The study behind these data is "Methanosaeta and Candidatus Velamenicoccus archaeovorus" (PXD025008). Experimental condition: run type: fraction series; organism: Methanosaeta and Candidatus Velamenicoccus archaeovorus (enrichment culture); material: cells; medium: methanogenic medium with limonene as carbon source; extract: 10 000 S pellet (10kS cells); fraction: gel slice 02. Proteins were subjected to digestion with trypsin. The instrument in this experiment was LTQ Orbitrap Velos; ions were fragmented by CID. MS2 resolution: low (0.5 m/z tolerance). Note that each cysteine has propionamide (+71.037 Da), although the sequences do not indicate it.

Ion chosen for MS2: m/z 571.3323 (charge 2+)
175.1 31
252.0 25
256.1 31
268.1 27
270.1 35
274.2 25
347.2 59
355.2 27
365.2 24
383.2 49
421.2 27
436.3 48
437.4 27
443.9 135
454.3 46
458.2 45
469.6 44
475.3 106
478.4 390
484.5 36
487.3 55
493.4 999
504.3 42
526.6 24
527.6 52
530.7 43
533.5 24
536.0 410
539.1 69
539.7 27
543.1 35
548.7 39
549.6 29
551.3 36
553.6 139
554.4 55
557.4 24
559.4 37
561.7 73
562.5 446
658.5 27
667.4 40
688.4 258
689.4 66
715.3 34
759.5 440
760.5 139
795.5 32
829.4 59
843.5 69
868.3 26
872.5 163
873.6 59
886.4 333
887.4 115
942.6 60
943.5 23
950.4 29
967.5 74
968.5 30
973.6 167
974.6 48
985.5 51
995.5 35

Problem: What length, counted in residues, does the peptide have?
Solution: Number of residues: 11.

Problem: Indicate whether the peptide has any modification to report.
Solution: No, nothing to report.

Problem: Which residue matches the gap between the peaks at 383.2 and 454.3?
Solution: A gap of 71.1 fits alanine (A), residue mass 71.0.

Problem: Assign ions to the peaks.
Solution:
ion	m/z
y3+ +TVK	347.2
y4+ +Q	475.3
y6+ +NV	688.4
y7+ +A	759.5
y8+ +L	872.5
y9+ +T	973.6
y9++	487.3
y10++ +P	536.0
b3+ +APT	270.1
b4+ +L	383.2
b5+ +A	454.3
b7+ +NV	667.4
b8+ +Q	795.5
b10+ +TV	995.5
y4-NH3+	458.2
y5-NH3+	557.4
y9-H2O++	478.4
b4-H2O+	365.2
b5-H2O+	436.3
b6-NH3+	551.3
a4+	355.2
p-H2O++	562.5
y6+ M+1	689.4
y7+ M+1	760.5
y8+ M+1	873.6
y9+ M+1	974.6

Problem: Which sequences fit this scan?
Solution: APTLANVQTVK
How sure: 99%

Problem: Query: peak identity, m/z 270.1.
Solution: What appears at m/z 270.1 is b3+, namely the first 3 residues (APT), charge 1+.

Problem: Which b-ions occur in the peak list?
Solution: b3, b4, b5, b7, b8 and b10.

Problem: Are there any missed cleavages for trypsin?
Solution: No.

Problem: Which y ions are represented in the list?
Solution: y3, y4, y6, y7, y8, y9 and y10.